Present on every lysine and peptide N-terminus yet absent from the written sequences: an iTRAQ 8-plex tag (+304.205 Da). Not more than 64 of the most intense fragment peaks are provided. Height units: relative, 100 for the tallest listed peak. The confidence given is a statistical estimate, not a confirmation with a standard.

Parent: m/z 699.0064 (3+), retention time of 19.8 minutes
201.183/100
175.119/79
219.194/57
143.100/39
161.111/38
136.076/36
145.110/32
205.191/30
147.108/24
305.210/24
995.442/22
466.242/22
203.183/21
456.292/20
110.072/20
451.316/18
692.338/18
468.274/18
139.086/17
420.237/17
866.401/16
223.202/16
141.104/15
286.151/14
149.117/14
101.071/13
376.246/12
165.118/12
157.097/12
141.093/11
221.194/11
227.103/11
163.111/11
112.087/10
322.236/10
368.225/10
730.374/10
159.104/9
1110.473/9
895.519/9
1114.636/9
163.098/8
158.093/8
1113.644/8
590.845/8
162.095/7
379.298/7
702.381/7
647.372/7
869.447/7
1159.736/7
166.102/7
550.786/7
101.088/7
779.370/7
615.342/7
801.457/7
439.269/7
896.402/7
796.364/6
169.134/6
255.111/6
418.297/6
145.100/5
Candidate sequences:
  YFDRVDESSPEYQR | 0.99
Modified residues: only the fixed ones; Chemical formula: C85[13C]7H135N24[15N]O31; Bonds covered: 10 of 13; Neutral mass: 2093.997 Da; Order not shown by the fragments: R4-V5, P10-E11, Y12-Q13
Fragment annotation:
mz,ion
101.071,imm(Q)
112.087,imm(R-NH3)
136.076,imm(Y)
158.093,y1-NH3
175.119,y1
286.151,y2-NH3
305.210,tag ion
466.242,y3
468.274,b1
550.786,b6++
615.342,b2
692.338,y5
702.381,a3
730.374,b3
779.370,y6
866.401,y7
869.447,b4-NH3
995.442,y8
1110.473,y9

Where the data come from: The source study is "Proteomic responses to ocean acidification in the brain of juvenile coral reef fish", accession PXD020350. The analysed material came from Acanthochromis polyacanthus. Proteins were cut into peptides with trypsin. Measured on Q Exactive HF.